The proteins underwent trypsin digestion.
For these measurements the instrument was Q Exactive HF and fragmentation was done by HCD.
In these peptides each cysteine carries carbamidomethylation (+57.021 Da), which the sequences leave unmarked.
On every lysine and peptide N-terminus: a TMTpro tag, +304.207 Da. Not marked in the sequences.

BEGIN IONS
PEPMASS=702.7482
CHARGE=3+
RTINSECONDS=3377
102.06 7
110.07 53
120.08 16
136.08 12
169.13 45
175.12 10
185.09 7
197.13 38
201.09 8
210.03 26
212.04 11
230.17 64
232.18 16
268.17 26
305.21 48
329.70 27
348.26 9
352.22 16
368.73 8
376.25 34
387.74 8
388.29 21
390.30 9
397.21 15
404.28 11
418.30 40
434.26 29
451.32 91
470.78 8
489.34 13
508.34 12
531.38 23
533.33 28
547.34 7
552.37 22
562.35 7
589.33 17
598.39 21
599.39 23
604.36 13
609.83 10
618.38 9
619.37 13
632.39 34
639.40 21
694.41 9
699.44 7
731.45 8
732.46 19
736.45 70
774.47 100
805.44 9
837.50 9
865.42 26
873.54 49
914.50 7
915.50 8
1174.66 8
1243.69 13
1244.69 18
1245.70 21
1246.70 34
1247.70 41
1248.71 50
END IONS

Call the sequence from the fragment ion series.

Precursor m/z = 702.7482, charge = 3+, neutral mass = 2105.223 Da.

Beginning at water plus a proton (19.018), read the y ions from the C-terminus:
y1 451.32: +432.30 = K(+304.21)
y2 552.37: +101.05 = T
y3 639.40: +87.03 = S
y4 736.45: +97.05 = P
y5 837.50: +101.05 = T
Step from the final y ion to the whole peptide (MH+): 1268.73 = a gap of unknown composition

From a start of one proton (1.007), the b ions read from the N-terminal end:
b1 434.26: +433.25 = E with the terminal +304.21
b2 533.33: +99.07 = V
b3 632.39: +99.06 = V
b5 774.47: +142.08 = possibly A + A
b6 873.54: +99.07 = V

Between the cleavages of b 873.54 and y 837.50, by the precursor mass: 396.20 = a gap of unknown composition

Together the steps give EVV[142.08 Da]V[396.20 Da]TPSTK, with each open stretch written as its mass.

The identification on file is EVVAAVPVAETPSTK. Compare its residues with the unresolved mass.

AA weighs 142.074, for the gap of 142.08.
PVAE weighs 396.201, for the gap of 396.20.
The whole peptide comes to 2105.223 Da, against 2105.223 measured.

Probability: 0.99
What each peak is:
- imm E, 102.06
- AVP internal, 268.17
- tag ion, 305.21
- y4++, 368.73
- PVAE internal, 397.21
- b1, 434.26
- y1, 451.32
- b2, 533.33
- y2, 552.37
- b3, 632.39
- y3, 639.40
- y4, 736.45
- b5, 774.47
- y5, 837.50
- b6, 873.54